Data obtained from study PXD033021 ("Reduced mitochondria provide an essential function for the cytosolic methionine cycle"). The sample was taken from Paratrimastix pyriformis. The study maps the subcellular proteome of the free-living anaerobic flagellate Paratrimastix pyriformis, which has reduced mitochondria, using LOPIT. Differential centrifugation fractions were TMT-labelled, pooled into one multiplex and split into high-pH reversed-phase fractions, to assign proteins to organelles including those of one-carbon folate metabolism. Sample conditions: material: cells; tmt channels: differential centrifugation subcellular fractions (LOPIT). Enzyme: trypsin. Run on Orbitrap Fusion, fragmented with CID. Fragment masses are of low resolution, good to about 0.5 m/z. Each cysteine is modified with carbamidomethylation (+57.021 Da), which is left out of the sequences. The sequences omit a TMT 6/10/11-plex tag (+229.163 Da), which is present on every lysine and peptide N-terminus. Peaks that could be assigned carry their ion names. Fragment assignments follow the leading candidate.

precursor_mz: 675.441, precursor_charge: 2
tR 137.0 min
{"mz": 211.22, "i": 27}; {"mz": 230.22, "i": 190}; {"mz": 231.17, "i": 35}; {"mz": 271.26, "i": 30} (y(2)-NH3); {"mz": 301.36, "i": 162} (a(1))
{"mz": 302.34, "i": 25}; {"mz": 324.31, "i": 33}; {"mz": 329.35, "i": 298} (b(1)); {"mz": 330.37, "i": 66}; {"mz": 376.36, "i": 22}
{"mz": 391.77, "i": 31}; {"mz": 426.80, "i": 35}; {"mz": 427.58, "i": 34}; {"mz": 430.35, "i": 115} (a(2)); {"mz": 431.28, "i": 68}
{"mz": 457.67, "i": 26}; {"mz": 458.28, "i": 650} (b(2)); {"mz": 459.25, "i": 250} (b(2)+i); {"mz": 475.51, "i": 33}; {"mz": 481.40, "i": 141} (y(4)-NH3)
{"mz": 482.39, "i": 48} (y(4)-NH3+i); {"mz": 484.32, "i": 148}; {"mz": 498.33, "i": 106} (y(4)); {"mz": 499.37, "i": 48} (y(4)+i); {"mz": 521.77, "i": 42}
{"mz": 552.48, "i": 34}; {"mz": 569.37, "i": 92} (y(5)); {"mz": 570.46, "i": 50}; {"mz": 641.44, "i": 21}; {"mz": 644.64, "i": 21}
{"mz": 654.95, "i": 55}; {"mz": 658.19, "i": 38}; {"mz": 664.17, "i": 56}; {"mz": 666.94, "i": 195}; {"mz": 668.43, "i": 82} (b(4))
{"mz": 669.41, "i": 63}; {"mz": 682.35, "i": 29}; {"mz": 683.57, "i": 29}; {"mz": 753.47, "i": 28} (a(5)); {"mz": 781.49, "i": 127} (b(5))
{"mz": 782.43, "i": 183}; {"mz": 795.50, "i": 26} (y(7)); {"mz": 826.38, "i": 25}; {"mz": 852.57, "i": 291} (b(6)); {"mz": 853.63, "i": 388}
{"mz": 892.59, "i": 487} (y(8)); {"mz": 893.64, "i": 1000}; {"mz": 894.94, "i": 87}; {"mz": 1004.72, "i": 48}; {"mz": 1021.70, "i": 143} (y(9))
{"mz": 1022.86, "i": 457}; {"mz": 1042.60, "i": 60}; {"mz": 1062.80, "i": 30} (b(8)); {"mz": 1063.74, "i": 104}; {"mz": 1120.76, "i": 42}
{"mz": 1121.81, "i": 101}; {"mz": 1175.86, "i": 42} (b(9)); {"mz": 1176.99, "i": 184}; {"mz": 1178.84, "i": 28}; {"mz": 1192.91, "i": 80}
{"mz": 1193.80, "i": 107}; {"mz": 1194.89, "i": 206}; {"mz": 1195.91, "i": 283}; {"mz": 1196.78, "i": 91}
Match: VEPLLAPLLR, probability 0.99
Modified residues: only the fixed ones
Calculated mass: 1348.8645 Da
Intensity explained: 40%
Protein match: Hect e3 ubiquitin (PAPYR_5611, A0ABQ8UHC6)
Position in protein: 404-413
Taxon: Paratrimastix pyriformis
Order not shown by the fragments: P7-L8